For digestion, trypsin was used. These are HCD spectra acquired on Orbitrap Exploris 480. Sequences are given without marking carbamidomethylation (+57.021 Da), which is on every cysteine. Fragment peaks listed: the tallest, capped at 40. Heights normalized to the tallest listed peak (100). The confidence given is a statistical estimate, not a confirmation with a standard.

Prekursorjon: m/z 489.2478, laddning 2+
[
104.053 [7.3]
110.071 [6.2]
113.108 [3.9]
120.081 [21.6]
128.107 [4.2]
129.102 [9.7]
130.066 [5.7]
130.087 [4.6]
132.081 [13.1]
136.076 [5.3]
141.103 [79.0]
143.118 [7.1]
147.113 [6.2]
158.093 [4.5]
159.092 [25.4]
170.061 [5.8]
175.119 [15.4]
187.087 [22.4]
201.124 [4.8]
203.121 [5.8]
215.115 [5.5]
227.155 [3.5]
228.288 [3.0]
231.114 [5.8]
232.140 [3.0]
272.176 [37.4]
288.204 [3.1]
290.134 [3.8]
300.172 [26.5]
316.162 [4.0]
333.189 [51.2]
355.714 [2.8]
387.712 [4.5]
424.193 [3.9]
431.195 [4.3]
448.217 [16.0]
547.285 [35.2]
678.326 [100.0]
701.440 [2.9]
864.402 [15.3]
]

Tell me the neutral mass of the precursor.
In daltons, 976.481, from (m/z − 1.00728) × 2.

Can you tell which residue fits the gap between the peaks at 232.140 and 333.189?
Taking the difference yields 101.049, in agreement with threonine (T), residue mass 101.048.

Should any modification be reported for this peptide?
Nope.

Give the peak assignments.
175.119 (y1 +R) | 232.140 (y2 +G) | 333.189 (y3 +T) | 448.217 (y4 +D) | 547.285 (y5 +V) | 678.326 (y6 +M) | 864.402 (y7 +W) | 300.172 (b2 +LW) | 158.093 (y1-NH3) | 215.115 (y2-NH3) | 316.162 (y3-NH3) | 424.193 (y7-NH3^2) | 272.176 (a2) | 104.053 (M immonium) | 159.092 (W immonium)

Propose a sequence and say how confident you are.
1. LWMVDTGR	99%